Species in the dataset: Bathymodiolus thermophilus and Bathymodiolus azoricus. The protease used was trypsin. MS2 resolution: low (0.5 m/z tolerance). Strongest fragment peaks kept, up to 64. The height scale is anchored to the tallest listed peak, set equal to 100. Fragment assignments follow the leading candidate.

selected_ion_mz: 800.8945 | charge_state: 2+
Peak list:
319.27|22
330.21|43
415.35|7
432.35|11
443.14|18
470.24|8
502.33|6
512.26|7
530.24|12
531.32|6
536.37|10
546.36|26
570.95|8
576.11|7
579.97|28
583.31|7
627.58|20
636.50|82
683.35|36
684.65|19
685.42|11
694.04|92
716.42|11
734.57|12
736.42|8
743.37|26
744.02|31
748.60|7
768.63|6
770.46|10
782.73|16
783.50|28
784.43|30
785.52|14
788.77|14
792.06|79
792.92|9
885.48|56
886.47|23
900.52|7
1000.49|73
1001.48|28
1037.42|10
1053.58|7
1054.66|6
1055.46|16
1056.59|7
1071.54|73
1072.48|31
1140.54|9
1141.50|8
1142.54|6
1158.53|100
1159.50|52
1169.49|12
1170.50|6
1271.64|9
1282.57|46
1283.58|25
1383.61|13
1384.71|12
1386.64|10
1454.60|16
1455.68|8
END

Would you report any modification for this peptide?
No.

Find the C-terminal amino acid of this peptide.
Lysine (K).

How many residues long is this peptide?
15 amino acid residues.

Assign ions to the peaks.
319.27 y(3) +TAK, 432.35 y(4) +I, 546.36 y(5) +N, 683.35 y(6) +H, 784.43 y(7) +T, 885.48 y(8) +T, 1000.49 y(9) +D, 1071.54 y(10) +A, 536.37 y(10)++, 1158.53 y(11) +S, 579.97 y(11)++, 1271.64 y(12) +L, 636.50 y(12)++, 1386.64 y(13) +D, 694.04 y(13)++, 743.37 y(14)++ +V, 330.21 b(3) +DVD, 443.14 b(4) +L, 530.24 b(5) +S, 716.42 b(7) +AD, 1055.46 b(10) +TTH, 1169.49 b(11) +N, 1282.57 b(12) +I, 1383.61 b(13) +T, 1454.60 b(14) +A, 1053.58 y(10)-H2O, 1140.54 y(11)-H2O, 570.95 y(11)-H2O++, 734.57 y(14)-H2O++, 512.26 b(5)-H2O, 583.31 b(6)-H2O, 900.52 b(9)-H2O, 1037.42 b(10)-H2O, 502.33 a(5), 792.06 precursor-H2O++, 785.52 y(7) M+1, 886.47 y(8) M+1, 1001.48 y(9) M+1, 1054.66 y(10)-H2O M+1, 1056.59 b(10) M+1, 1072.48 y(10) M+1, 1141.50 y(11)-H2O M+1, 1159.50 y(11) M+1, 1170.50 b(11) M+1, 1283.58 b(12) M+1, 1384.71 b(13) M+1, 1455.68 b(14) M+1

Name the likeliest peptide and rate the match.
DVDLSADTTHNITAK - 99%

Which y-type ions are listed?
y3, y4, y5, y6, y7, y8, y9, y10, y11, y12, y13 and y14.